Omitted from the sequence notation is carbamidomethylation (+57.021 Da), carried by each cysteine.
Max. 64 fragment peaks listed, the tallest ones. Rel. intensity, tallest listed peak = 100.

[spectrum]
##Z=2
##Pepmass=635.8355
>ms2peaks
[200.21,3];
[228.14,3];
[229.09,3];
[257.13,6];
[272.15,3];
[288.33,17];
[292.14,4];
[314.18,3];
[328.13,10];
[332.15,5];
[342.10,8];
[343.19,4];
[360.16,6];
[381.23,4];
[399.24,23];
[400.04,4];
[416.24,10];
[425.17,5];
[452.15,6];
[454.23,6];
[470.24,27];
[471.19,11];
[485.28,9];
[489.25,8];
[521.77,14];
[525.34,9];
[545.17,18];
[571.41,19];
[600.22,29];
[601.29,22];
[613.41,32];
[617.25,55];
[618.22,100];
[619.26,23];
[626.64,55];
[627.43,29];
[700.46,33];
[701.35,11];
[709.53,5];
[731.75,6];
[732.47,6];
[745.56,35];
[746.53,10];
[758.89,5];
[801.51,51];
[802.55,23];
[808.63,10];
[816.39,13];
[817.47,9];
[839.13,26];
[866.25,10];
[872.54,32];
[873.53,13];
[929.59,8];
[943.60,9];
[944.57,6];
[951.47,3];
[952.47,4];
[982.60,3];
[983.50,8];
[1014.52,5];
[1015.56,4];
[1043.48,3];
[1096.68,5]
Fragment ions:
y2 288.33
a3 314.18
b3 342.10
y3-17 399.24
y3 416.24
b6 613.41
precursor-18^2+ 626.64
b7-17 709.53
y6 745.56
y6 isotope 746.53
y8 929.59
b9 983.50
b10 1096.68
Assignment: N(deam)PELASLEQIR (95%)
Calculated mass: 1269.6565 Da; Precursor mass error: -0.0 ppm; Share of listed intensity explained: 23%; Cleavages seen: 6 of 10; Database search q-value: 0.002; Source protein: Chromatin structure-remodeling complex protein RSC3 (RSC3, Q06639); Location: 90-100; Protein's organism: Saccharomyces cerevisiae; Order taken from the database: N1-E3, L4-A5, L7-E8

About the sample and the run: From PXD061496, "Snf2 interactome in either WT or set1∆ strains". The sample derives from Saccharomyces cerevisiae. The study asks whether the histone H3K4 methyltransferase complex SET1C/COMPASS interacts with and methylates the SWI/SNF remodeler subunit Snf2 in vivo. GFP-tagged Snf2 was affinity-purified with GFP nanobodies from wild-type and set1 deletion yeast strains (three biological replicates each, plus untagged controls), and co-purifying proteins and modifications were identified by LC-MS/MS. The protease here was trypsin. Which instrument? Orbitrap Fusion. Fragments were measured at unit resolution, so match them within 0.5 m/z.